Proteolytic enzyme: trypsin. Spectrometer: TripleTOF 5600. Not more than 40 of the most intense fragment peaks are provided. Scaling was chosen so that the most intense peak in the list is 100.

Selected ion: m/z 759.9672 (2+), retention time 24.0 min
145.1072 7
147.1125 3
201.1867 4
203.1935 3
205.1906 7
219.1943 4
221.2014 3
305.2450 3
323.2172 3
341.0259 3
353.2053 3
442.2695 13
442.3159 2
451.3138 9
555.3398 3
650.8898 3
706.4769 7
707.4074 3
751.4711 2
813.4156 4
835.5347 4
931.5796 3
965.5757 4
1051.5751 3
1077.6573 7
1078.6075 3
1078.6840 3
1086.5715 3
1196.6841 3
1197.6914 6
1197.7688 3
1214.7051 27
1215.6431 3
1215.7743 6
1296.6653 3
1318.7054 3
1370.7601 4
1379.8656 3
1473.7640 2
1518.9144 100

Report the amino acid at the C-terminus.
That is lysine (K).

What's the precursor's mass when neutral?
Neutral mass: 1517.920 Da; formula: (m/z − 1.00728) × 2.

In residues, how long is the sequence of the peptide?
It has 7 residues.

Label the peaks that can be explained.
451.3138 y1 +K(itraq8) | 706.4769 y3 +VR | 835.5347 y4 +E | 1077.6573 y6 +IE | 442.2695 b1 +(itraq8)-H | 1051.5751 b6-17 | 1518.9144 precursor

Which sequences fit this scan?
- (itraq8)-HIEEVRK(itraq8) (highly likely, 95%)